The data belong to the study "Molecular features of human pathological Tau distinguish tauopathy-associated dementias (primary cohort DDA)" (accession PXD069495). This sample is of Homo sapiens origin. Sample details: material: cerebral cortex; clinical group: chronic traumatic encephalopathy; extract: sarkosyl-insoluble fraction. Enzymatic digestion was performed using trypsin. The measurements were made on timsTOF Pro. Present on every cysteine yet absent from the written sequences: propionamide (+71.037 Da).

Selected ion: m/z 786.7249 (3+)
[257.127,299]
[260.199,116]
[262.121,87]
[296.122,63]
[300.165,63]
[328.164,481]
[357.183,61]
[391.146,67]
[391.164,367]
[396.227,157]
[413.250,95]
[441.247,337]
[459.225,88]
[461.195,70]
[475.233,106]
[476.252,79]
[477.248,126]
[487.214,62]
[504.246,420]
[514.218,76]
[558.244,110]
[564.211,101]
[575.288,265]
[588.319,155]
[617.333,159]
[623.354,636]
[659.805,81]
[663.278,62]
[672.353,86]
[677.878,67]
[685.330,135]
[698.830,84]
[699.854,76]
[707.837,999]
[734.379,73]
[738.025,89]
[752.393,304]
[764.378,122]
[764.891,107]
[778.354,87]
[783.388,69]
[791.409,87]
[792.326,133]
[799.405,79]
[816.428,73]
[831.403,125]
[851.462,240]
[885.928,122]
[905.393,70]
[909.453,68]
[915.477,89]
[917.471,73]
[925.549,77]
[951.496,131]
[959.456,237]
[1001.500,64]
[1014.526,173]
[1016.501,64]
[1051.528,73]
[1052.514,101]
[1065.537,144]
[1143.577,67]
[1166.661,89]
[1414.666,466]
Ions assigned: y(2) +LK 260.199, y(5) +PHE 623.354, y(6) +E 752.393, y(7) +V 851.462, y(8) +Y 1014.526, y(9) +E 1143.577, y(11) +PC 1414.666, y(11)^2+ 707.837, y(12)^2+ +L 764.378, y(14)^2+ +NE 885.928, y(15)^2+ +F 959.456, y(17)^2+ +AI 1051.528, b(3) +GAQ 257.127, b(4) +A 328.164, b(5) +I 441.247, b(6) +F 588.319, b(8) +NE 831.403, y(6)-18 734.379, y(11)-18^2+ 698.830, b(7)-17 685.330, a(5) 413.250, int. FN 262.121, int. FNE 391.164, int. PHEL 477.248, int. IFNE 504.246, int. PCEY 564.211, int. PCEYVE 792.326
Possible peptides:
1. GAQAIFNELPCEYVEPHELK	confident, 99%
Chemical formula: C106H160N26O33S | Precursor error: +7.1 ppm | Explained intensity: 66% | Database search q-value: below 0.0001 | Source protein: Alpha-aminoadipic semialdehyde synthase, mitochondrial (AASS, Q9UDR5)